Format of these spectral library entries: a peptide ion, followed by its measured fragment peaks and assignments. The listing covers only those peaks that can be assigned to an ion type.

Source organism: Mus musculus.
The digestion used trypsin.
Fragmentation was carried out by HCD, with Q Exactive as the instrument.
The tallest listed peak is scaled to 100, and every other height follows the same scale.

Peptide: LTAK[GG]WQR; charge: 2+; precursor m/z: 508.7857
74.061:4 = imm. T
84.045:5 = imm. Q-NH3
86.097:100 = imm. L/I
145.097:7 = internal TA-CO
173.092:5 = internal TA
175.119:26 = y1
187.144:40 = a2
197.129:18 = b2-H2O
215.139:21 = b2
268.166:8 = b3-H2O
303.176:16 = y2
314.180:2 = internal AK[GG]
366.200:9 = y4++
401.720:16 = y5++
415.230:4 = internal TAK[GG]
443.237:4 = y6-H2O++
452.244:12 = y6++
489.258:42 = y3
499.780:4 = precursor-H2O++
731.395:27 = y4
802.432:75 = y5
885.469:4 = y6-H2O
903.477:31 = y6
Match probability: 99%

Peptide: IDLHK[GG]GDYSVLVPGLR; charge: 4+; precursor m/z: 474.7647
136.076:13 = imm. Y
155.080:5 = internal PG
158.092:3 = y1-NH3
175.119:12 = y1
201.122:3 = a2
221.642:34 = y4++
229.118:4 = b2
345.224:16 = y3
425.250:8 = y4-NH3
442.277:100 = y4
541.345:6 = y5
563.267:6 = b9-H2O++
572.273:6 = b9++
612.800:7 = b10-H2O++
621.807:8 = b10++
654.431:3 = y6
893.445:3 = b7
1125.531:3 = b9-H2O
1143.535:4 = b9
1242.608:4 = b10
Match probability: 99%

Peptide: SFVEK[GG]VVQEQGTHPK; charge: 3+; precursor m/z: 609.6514
129.102:11 = y1-H2O
207.112:100 = a2
235.107:39 = b2
244.164:19 = y2
334.175:4 = b3
342.213:4 = internal K[GG]V
381.225:3 = y3
441.279:4 = internal K[GG]VV
453.245:4 = internal VEK[GG]-H2O
471.255:15 = internal VEK[GG]
539.291:14 = y5
570.325:5 = internal VEK[GG]V
650.324:4 = y6-NH3
667.350:12 = y6
682.864:10 = y11++
738.385:11 = y12-H2O++
747.386:10 = y12++
778.386:4 = y7-H2O
788.411:3 = y13-NH3++
796.391:17 = y7
804.421:4 = b6
907.426:5 = y8-NH3
924.451:14 = y8
1023.521:22 = y9
1122.586:12 = y10
Match probability: 99%